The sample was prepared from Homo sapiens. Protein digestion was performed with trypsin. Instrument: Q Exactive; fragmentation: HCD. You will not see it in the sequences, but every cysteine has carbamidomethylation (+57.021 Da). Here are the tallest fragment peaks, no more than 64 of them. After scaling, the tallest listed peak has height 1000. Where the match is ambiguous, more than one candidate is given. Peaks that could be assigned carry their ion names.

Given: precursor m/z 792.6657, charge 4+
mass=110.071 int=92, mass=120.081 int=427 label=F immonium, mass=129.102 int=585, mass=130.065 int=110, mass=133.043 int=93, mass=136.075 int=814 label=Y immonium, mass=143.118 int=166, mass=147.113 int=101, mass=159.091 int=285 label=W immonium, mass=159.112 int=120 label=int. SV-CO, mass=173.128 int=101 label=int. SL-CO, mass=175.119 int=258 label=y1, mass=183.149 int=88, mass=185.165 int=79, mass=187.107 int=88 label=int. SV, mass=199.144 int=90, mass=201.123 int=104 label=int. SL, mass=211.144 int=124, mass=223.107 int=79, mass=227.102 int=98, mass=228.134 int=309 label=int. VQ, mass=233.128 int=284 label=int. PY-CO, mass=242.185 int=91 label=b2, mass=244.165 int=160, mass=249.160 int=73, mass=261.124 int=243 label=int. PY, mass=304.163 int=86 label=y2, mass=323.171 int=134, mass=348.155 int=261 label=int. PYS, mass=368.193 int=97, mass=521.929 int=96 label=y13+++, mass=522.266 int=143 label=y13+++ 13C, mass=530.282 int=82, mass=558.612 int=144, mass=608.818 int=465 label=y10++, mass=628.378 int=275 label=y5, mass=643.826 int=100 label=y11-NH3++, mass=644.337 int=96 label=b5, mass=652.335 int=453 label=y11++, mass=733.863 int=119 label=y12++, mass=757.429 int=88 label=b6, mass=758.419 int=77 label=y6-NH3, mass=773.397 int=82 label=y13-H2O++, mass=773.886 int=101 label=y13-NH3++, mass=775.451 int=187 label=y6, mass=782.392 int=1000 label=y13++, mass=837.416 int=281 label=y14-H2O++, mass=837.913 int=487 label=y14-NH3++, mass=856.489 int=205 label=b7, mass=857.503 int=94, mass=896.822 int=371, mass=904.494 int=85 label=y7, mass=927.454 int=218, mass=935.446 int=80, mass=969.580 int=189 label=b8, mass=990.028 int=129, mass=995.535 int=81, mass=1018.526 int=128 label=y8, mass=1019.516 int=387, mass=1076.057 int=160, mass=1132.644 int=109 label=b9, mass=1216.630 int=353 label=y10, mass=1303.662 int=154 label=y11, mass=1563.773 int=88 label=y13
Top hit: LKEWSLVLYGTSVQPYSPTNEFPKVER
Confidence in the match: almost certain
Modified residues: none; Molecular formula: C147H223N35O43; Monoisotopic mass: 3166.6339 Da; Error: -0.1 ppm; Matched intensity: 69%; Bonds covered: 16 of 26; Species: Homo sapiens